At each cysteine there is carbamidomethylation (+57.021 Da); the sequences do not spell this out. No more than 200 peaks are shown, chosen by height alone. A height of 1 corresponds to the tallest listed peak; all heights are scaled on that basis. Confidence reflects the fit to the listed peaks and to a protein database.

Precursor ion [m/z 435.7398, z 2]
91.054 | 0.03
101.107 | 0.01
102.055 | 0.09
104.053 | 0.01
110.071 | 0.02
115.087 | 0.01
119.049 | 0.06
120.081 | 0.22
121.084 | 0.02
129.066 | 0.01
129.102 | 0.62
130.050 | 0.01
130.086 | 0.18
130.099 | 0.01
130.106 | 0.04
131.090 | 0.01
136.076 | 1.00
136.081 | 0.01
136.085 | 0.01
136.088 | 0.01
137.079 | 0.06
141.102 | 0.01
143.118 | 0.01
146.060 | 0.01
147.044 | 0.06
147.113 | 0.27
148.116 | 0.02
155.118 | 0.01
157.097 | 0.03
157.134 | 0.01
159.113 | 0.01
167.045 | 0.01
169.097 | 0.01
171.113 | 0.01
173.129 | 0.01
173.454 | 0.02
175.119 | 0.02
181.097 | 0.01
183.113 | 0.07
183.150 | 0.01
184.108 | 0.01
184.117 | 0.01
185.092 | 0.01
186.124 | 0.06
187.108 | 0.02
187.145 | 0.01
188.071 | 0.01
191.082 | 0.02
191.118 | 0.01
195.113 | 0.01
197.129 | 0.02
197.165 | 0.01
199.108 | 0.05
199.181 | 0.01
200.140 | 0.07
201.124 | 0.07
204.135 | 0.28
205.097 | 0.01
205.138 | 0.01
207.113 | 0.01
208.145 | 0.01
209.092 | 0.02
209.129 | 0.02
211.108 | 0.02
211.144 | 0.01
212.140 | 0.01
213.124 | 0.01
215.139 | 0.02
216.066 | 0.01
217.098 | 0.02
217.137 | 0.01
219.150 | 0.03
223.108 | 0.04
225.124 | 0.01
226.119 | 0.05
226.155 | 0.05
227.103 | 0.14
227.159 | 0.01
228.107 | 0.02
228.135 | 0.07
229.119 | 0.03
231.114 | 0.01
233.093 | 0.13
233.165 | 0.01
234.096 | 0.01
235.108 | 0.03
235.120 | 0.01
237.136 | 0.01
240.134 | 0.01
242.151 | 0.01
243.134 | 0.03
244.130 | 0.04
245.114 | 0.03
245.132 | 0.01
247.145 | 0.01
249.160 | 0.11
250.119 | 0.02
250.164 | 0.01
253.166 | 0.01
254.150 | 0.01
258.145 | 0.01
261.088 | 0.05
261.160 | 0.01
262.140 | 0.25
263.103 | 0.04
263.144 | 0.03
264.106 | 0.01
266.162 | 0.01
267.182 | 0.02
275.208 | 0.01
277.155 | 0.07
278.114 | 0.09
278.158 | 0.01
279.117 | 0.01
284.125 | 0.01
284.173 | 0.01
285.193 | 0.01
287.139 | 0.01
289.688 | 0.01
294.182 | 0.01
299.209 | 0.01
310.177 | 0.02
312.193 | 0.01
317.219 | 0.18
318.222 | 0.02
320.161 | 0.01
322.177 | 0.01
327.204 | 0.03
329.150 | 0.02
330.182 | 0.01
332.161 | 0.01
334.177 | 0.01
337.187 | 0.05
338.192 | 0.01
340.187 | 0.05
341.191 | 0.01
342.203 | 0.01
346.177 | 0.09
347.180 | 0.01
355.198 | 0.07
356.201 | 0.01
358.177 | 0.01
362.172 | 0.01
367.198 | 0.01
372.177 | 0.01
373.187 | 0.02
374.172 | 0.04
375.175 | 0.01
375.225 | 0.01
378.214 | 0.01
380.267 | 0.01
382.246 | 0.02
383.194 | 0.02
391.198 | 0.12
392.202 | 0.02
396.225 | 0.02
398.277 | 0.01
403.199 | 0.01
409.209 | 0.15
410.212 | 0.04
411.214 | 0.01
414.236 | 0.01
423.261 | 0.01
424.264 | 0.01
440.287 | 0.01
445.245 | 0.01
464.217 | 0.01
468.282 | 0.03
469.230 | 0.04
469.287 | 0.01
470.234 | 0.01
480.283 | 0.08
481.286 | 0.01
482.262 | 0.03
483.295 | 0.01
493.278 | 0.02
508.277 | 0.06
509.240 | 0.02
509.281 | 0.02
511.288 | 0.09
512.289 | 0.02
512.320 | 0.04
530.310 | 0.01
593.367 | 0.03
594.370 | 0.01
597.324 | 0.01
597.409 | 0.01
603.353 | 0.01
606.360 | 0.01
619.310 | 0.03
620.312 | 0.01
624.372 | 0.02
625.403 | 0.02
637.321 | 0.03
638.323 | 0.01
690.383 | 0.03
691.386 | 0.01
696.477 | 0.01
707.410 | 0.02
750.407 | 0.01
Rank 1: YNLYLGK
Match confidence: high
Elemental formula: C42H63N9O11
Matched intensity: 44%
Cleavages seen: 6 of 6
Protein: Alpha-2-macroglobulin family protein (HMPREF0397_0223, D5RAI8)
Species: Fusobacterium nucleatum
Peak labels: y1+ +K 147.113 | y2+ +G 204.135 | y3+ +L 317.219 | y4+ +Y 480.283 | y5+ +L 593.367 | y6+ +N 707.410 | b2+ +YN 278.114 | b3+ +L 391.198 | y1-H2O+ 129.102 | y1-NH3+ 130.086 | y2-H2O+ 186.124 | y2-NH3+ 187.108 | y3-H2O+ 299.209 | y6-NH3+ 690.383 | b2-NH3+ 261.088 | b3-H2O+ 373.187 | b3-NH3+ 374.172 | a2+ 250.119 | internal YLG 334.177 | imm. K 101.107 | imm. Y 136.076 | y1-NH3+ M+1 131.090 | y1+ M+1 148.116 | y2+ M+1 205.138 | b2+ M+1 279.117 | y3+ M+1 318.222 | b3-NH3+ M+1 375.175 | b3+ M+1 392.202 | y4+ M+1 481.286 | y5+ M+1 594.370 | y6-NH3+ M+1 691.386

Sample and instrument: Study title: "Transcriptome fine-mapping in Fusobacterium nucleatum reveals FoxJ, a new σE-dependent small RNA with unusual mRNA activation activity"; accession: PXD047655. The sample originates from Fusobacterium nucleatum subsp. nucleatum ATCC 23726. Experimental condition: strain: ATCC 23726; material: cells; genome: NZ_CP028109.1. Proteolysis: trypsin. Which instrument and fragmentation? Orbitrap Fusion and HCD.